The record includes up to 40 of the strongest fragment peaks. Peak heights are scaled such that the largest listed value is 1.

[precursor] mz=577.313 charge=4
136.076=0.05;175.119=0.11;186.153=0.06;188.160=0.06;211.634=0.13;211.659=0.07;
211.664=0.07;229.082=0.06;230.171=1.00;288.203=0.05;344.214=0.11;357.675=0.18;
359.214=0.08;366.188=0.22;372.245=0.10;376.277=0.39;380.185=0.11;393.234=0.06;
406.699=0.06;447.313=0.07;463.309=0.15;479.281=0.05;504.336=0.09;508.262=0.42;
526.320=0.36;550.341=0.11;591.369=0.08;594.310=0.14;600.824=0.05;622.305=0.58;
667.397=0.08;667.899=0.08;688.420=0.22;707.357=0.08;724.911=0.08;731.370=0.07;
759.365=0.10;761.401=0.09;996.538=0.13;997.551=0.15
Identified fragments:
- 376.277: y_1 +K(+229.16)
- 504.336: y_2 +Q
- 591.369: y_3 +S
- 688.420: y_4 +P
- 667.397: y_8++
- 724.911: y_9++ +D
- 393.234: b_1 +(+229.16)-Y
- 508.262: b_2 +D
- 622.305: b_3 +N
- 759.365: b_4 +H
- 380.185: b_4++
- 594.310: a_3
- 731.370: a_4
- 136.076: imm(Y)
- 230.171: tag ion
- 667.899: y_8++ isotope
Proposed peptides:
#1 (+229.16)-YDNHVDSSK(+229.16)NPSQK(+229.16) | high
Calculated monoisotopic mass: 2305.2271 Da; Share of listed intensity explained: 58%; Cleavages seen: 10 of 13; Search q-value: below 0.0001; From protein: Cingulin (Cgn, P59242); Position in protein: 235-248; Observed mass: 2305.223 Da

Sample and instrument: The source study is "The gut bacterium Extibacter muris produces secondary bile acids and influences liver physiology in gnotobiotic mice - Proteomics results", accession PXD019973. This one is from Mus musculus. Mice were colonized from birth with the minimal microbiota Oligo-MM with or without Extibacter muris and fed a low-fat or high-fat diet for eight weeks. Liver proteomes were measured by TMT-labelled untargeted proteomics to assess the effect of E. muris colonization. The sample: material: liver. The digestion used trypsin. Instrument of acquisition: Q Exactive HF.